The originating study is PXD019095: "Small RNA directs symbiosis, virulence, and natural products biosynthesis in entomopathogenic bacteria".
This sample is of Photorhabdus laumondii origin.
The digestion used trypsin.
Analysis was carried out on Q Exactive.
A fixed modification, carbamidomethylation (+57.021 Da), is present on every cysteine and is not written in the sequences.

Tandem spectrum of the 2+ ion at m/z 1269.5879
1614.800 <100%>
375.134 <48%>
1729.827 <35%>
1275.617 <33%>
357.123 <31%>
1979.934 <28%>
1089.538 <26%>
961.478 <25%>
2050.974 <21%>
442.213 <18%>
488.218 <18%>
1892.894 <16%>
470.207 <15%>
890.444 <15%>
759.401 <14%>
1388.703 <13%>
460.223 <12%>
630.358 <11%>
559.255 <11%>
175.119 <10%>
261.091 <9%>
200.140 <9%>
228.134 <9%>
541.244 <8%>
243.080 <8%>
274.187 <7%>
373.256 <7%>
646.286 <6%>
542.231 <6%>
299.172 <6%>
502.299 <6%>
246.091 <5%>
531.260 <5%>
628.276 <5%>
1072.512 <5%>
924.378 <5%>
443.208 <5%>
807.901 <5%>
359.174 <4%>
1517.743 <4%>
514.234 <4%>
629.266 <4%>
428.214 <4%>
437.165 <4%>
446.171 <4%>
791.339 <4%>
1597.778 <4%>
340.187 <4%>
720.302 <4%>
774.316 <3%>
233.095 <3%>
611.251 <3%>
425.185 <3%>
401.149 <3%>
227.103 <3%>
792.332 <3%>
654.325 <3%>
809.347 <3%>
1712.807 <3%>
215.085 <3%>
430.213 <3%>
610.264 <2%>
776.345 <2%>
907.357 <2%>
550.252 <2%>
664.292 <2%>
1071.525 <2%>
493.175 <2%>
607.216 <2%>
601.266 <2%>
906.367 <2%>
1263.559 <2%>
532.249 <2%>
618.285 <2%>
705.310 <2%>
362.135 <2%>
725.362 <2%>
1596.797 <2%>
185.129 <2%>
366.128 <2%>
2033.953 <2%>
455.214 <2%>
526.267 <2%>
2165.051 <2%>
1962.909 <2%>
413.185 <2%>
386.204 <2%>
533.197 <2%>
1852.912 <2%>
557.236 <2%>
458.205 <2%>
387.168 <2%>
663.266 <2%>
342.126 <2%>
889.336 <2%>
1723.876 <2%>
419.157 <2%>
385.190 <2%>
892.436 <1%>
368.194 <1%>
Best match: EMNIASYDPELWQAMEQEVVR
Estimated probability: 0.99
Mods: none
Molecular formula: C110H168N28O37S2
Monoisotopic mass: 2537.1567 Da
Mass error: +1.8 ppm
Cleavages seen: 19 of 20
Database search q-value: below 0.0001
Observed mass: 2537.161 Da
Residues whose order the peaks leave open: E1-M2
Explained peaks: 175.119 = y1; 185.129 = internal IA; 200.140 = internal NI-CO; 227.103 = internal PE; 228.134 = internal NI; 233.095 = a2; 243.080 = b2-H2O; 246.091 = internal MN; 261.091 = b2; 274.187 = y2; 299.172 = internal NIA; 340.187 = internal PEL; 342.126 = internal DPE; 357.123 = b3-H2O; 359.174 = internal MNI; 366.128 = internal SYD; 373.256 = y3; 375.134 = b3; 386.204 = internal NIAS; 430.213 = internal MNIA; 437.165 = internal ASYD; 455.214 = internal DPEL; 460.223 = a4; 470.207 = b4-H2O; 488.218 = b4; 502.299 = y4; 526.267 = internal PELW; 531.260 = a5; 541.244 = b5-H2O; 542.231 = b5-NH3; 559.255 = b5; 618.285 = a6; 628.276 = b6-H2O; 629.266 = b6-NH3; 630.358 = y5; 646.286 = b6; 654.325 = internal PELWQ; 725.362 = internal PELWQA; 759.401 = y6; 791.339 = b7-H2O; 792.332 = b7-NH3; 807.901 = y13(2+); 809.347 = b7; 890.444 = y7; 906.367 = b8-H2O; 907.357 = b8-NH3; 924.378 = b8; 961.478 = y8; 1071.525 = y9-H2O; 1072.512 = y9-NH3; 1089.538 = y9; 1263.559 = b11; 1275.617 = y10; 1388.703 = y11; 1517.743 = y12; 1596.797 = y13-H2O; 1597.778 = y13-NH3; 1614.800 = y13; 1712.807 = y14-NH3; 1729.827 = y14; 1892.894 = y15; 1962.909 = y16-NH3; 1979.934 = y16; 2050.974 = y17